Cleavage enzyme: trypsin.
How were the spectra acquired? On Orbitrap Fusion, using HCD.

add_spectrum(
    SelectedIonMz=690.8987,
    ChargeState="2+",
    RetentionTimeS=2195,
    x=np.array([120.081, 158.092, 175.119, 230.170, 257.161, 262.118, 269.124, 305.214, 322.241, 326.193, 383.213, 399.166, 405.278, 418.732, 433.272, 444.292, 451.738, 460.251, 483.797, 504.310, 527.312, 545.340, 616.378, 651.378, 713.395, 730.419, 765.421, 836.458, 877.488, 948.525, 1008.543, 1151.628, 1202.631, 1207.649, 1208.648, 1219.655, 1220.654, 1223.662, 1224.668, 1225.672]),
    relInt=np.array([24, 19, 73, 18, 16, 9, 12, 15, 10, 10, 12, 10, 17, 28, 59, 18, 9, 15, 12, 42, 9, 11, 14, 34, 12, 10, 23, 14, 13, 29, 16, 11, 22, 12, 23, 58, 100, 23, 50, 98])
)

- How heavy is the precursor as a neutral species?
  1379.783 Da, from (m/z − 1.00728) × 2.

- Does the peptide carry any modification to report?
  Yes, a TMTpro tag on the N-terminus.

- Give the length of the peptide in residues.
  It has 10 residues.

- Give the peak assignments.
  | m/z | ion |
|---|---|
| 175.119 | y1 +R |
| 444.292 | y4 +AVV |
| 545.340 | y5 +T |
| 616.378 | y6 +A |
| 730.419 | y7 +N |
| 877.488 | y8 +F |
| 948.525 | y9 +A |
| 433.272 | b1 +[TMTpro]-Q |
| 504.310 | b2 +A |
| 651.378 | b3 +F |
| 765.421 | b4 +N |
| 836.458 | b5 +A |
| 1008.543 | b7 +TA |
| 158.092 | y1-NH3 |
| 257.161 | y2-NH3 |
| 713.395 | y7-NH3 |
| 405.278 | a1 |
| 262.118 | internal FN |
| 120.081 | imm. F |
| 305.214 | tag ion |

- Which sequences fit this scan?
  #1 [TMTpro]-QAFNATAVVR	almost certain

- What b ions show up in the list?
  b1, b2, b3, b4, b5 and b7.